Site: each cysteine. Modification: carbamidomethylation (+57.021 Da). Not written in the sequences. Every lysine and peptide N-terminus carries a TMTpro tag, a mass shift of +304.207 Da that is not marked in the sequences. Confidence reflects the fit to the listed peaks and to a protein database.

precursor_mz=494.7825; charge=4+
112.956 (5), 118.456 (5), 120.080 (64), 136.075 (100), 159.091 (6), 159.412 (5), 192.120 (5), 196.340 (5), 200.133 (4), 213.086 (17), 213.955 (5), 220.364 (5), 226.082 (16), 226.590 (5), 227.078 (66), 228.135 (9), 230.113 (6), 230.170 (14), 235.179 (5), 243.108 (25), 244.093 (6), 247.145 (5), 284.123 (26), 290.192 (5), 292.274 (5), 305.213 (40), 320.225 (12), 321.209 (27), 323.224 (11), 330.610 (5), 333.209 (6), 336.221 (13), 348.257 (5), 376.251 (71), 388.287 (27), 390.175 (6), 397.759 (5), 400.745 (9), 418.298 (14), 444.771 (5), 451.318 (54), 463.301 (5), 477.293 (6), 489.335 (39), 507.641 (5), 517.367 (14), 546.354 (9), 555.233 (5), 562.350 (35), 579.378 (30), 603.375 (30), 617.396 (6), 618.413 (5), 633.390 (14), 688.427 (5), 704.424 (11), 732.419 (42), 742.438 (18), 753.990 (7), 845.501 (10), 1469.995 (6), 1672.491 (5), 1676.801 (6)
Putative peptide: ALNEINQFYQK
Est. probability: 99%
PTMs: only the fixed ones
Monoisotopic mass: 1975.1024 Da
Precursor mass error: -0.8 ppm
Share of listed intensity explained: 59%
Backbone bonds with an ion: 8 of 10
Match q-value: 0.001
Species: Bos taurus
Marked peaks: imm. Y 136.08 | b1 376.25 | imm. F 120.08 | y1 451.32 | b4 732.42 | tag ion 305.21 | b2 489.34 | y2-17 562.35 | y2 579.38 | b3 603.38 | int. NQ 243.11 | y3 742.44 | int. NE-18 226.08 | a4 704.42 | b5 845.50 | int. LN 228.14 | int. NQF 390.18 | int. NE 244.09 | y2^2+ 290.19 | a1 348.26

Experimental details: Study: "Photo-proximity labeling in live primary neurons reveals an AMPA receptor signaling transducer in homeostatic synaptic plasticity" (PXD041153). Organism of origin: Rattus norvegicus. Photo-proximity labeling with antibody-conjugated flavin photocatalysts was used in live primary rat neurons to biotinylate and recover proteins near the GluA1 subunit of AMPA receptors. Enriched proteins were quantified by TMT multiplexed proteomics to find interactors, leading to a calcium sensor involved in homeostatic plasticity. Antibody-directed photo-proximity biotinylation in live neurons, streptavidin enrichment, digestion, TMT labelling and fractionation; nanoLC C18 120 min gradient on Orbitrap Exploris 480 with FAIMS (-50/-57/-64 V), positive DDA, HCD. The digestion used trypsin. The spectra were recorded on Orbitrap Exploris 480. Fragment m/z values are singly charged equivalents where a charge could be assigned, and as recorded otherwise.